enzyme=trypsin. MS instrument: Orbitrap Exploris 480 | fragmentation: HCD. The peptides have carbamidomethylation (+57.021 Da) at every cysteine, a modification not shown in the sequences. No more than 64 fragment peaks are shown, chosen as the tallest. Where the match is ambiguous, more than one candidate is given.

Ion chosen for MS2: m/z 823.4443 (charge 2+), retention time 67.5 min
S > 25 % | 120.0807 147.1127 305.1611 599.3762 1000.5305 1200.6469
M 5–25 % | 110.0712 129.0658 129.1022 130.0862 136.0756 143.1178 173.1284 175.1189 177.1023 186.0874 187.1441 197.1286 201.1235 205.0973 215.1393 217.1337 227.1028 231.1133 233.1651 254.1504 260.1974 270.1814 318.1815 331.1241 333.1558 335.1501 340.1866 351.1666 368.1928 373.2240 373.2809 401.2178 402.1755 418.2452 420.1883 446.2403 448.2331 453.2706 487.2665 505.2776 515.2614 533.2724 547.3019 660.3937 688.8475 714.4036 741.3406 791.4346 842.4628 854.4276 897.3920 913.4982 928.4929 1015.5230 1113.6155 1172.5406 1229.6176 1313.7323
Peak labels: y_1 +K at 147.1127; y_2 +L at 260.1974; y_3 +L at 373.2809; y_5 +PE at 599.3762; y_6 +D at 714.4036; y_7 +Q at 842.4628; y_8 +A at 913.4982; y_9 +S at 1000.5305; y_10 +I at 1113.6155; y_11 +S at 1200.6469; y_12 +L at 1313.7323; b_2 +GA at 129.0658; b_3 +G at 186.0874; b_4 +F at 333.1558; b_5 +L at 446.2403; b_6 +S at 533.2724; y_1-H2O at 129.1022; y_1-NH3 at 130.0862; b_6-H2O at 515.2614; a_4 at 305.1611; a_5 at 418.2452; a_6 at 505.2776; LS-CO internal at 173.1284; GF-CO internal at 177.1023; LS internal at 201.1235; GF internal at 205.0973; PE internal at 227.1028; GFL internal at 318.1815; PEL internal at 340.1866; PELL internal at 453.2706; F immonium at 120.0807
Interpretation: GAGFLSISAQDPELLK 99%
Modifications: none | Molecular formula: C74H120N18O24 | Monoisotopic mass: 1644.8723 Da | Share of listed intensity explained: 71% | Bond coverage: 13 of 15 | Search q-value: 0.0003 | Stretches of unproven order: G1-A2, P12-E13